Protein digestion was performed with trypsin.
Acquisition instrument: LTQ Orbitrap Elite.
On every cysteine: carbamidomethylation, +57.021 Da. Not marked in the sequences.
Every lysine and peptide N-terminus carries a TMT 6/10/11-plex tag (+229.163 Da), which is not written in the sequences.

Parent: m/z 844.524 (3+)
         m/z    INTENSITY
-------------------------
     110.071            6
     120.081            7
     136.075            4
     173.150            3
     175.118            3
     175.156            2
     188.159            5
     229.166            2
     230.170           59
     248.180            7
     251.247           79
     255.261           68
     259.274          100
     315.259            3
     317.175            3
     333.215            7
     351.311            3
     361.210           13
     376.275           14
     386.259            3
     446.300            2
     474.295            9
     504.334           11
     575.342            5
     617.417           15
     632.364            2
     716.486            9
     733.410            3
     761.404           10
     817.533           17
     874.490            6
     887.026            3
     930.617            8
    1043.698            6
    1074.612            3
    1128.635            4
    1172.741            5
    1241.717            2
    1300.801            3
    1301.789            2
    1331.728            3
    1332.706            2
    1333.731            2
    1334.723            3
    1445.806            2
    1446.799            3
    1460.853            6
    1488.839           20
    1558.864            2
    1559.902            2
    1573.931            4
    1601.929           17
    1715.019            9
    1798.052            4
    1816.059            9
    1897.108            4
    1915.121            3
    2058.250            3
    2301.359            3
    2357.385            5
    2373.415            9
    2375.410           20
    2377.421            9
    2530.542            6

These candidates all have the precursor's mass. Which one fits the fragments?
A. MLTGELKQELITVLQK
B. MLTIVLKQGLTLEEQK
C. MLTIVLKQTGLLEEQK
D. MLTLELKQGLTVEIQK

A, sequence MLTGELKQELITVLQK. Counting the matched b and y ions gives 21 for A, 6 for B, 6 for C and 8 for D.

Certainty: 0.99
Identified fragments:
  376.275 y1
  504.334 y2
  617.417 y3
  716.486 y4
  817.533 y5
  930.617 y6
  1043.698 y7
  1172.741 y8
  1300.801 y9
  2058.250 y14
  361.210 b1
  474.295 b2
  575.342 b3
  632.364 b4
  761.404 b5
  874.490 b6
  1488.839 b9
  1601.929 b10
  1715.019 b11
  1816.059 b12
  1915.121 b13
  1798.052 b12-H2O
  1897.108 b13-H2O
  333.215 a1
  446.300 a2
  733.410 a5
  1460.853 a9
  1573.931 a10
  230.170 whole tag